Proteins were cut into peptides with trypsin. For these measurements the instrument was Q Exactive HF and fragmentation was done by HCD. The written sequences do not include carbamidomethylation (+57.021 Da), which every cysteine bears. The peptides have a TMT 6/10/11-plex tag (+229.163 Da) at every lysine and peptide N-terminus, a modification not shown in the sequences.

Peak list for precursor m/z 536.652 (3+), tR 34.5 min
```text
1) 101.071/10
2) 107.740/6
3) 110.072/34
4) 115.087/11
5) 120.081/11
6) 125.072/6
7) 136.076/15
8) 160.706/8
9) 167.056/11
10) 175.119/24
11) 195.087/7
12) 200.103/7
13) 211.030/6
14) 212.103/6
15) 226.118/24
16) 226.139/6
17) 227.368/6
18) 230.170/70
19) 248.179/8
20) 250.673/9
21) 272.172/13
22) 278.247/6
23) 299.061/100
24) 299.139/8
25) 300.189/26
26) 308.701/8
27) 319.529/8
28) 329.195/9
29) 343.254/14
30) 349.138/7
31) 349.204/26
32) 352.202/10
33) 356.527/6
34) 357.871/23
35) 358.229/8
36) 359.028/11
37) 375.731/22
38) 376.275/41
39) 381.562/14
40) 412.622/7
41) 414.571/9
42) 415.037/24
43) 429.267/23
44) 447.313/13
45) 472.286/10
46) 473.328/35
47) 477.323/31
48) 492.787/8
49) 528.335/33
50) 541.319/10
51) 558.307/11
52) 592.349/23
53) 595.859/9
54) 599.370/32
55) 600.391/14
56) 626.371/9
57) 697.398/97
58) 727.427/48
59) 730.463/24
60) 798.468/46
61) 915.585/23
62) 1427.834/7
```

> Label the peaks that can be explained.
{"y6": 697.398, "tag ion": 230.170, "b5": 727.427, "b6": 798.468, "b3": 528.335, "b4": 599.370, "y6^2+": 349.204, "y1": 175.119, "b2": 429.267, "y2": 272.172, "imm(Q)": 101.071, "y4": 472.286, "b1": 358.229}

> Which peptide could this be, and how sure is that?
QAVAQALPQSIPR
ID confidence: 0.99